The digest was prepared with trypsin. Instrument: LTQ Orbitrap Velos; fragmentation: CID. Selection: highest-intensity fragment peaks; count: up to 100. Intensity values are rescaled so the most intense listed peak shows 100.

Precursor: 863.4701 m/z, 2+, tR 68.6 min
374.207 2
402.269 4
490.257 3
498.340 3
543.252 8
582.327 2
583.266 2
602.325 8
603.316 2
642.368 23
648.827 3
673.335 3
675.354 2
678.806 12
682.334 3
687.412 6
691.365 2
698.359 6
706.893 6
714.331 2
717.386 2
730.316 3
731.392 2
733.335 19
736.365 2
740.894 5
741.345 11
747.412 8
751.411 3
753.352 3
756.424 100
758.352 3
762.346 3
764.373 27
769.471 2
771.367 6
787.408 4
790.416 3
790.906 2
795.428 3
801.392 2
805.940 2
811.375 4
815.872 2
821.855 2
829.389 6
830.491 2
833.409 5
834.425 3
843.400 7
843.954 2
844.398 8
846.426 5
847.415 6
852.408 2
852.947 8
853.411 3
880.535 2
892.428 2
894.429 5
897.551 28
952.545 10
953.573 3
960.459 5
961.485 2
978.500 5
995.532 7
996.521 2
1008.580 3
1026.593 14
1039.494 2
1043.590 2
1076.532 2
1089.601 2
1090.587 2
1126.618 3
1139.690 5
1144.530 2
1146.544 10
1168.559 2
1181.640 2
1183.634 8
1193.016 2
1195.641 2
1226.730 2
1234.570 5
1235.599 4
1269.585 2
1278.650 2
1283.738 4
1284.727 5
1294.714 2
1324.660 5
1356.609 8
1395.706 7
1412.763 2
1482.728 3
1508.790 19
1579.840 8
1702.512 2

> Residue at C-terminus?
K, lysine.

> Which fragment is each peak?
m/z 402.27: y4
m/z 687.41: y6
m/z 897.55: y8
m/z 1026.59: y9
m/z 1139.69: y10
m/z 1226.73: y11
m/z 1283.74: y12
m/z 642.37: y12++
m/z 1412.76: y13
m/z 706.89: y13++
m/z 756.42: y14++
m/z 829.39: b8
m/z 1195.64: b11
m/z 1324.66: b12
m/z 1395.71: b13
m/z 698.36: b13++
m/z 1508.79: b14
m/z 1579.84: b15
m/z 790.42: b15++
m/z 880.54: y8-NH3
m/z 1008.58: y9-H2O
m/z 747.41: y14-H2O++
m/z 682.33: b7-H2O
m/z 811.38: b8-H2O
m/z 801.39: a8

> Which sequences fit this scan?
VDVQ(+0.98)GSIEPIRQ(+0.98)AIAK
Reliability: confident

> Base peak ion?
The signal at m/z 756.424 is annotated y14++: the last 14 residues (VQGSIEPIRQAIAK), charge 2+.

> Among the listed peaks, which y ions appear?
y4, y6, y8, y9, y10, y11, y12, y13 and y14.

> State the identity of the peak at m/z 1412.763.
The ion y13 gives the peak at m/z 1412.763; it corresponds to the last 13 residues (QGSIEPIRQAIAK), charge 1+.